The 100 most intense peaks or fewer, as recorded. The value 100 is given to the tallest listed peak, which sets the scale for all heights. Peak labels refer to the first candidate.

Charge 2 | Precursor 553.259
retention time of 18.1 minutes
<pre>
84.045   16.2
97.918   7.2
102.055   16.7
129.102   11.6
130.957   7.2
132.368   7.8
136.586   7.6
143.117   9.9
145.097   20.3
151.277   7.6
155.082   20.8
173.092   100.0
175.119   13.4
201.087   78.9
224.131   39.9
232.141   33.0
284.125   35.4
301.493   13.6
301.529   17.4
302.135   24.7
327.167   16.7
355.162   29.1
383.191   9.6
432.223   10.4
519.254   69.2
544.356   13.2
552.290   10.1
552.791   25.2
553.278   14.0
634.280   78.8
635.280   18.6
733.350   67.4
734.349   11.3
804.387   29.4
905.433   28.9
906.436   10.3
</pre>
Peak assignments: 175.119 = y1, 232.141 = y2, 432.223 = y4, 519.254 = y5, 634.280 = y6, 733.350 = y7, 804.387 = y8, 905.433 = y9, 201.087 = b2, 302.135 = b3, 284.125 = b3-H2O, 355.162 = b4-H2O, 173.092 = a2, 84.045 = Imm-E-H2O, 102.055 = Imm-E, 635.280 = y6 iso1, 734.349 = y7 iso1, 906.436 = y9 iso1
First choice: AETAVDSAEGR - 0.99
PTMs: none
Formula: C43H72N14O20
Theoretical neutral mass: 1104.5047 Da
Share of listed intensity explained: 72%
Bond coverage: 8 of 10
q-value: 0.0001
Observed mass: 1104.503 Da

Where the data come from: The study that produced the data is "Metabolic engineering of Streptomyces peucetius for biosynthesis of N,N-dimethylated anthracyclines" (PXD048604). The sample material stems from Streptomyces peucetius subsp. caesius. Protease: trypsin. Precursors were fragmented using HCD; instrument: Q Exactive HF.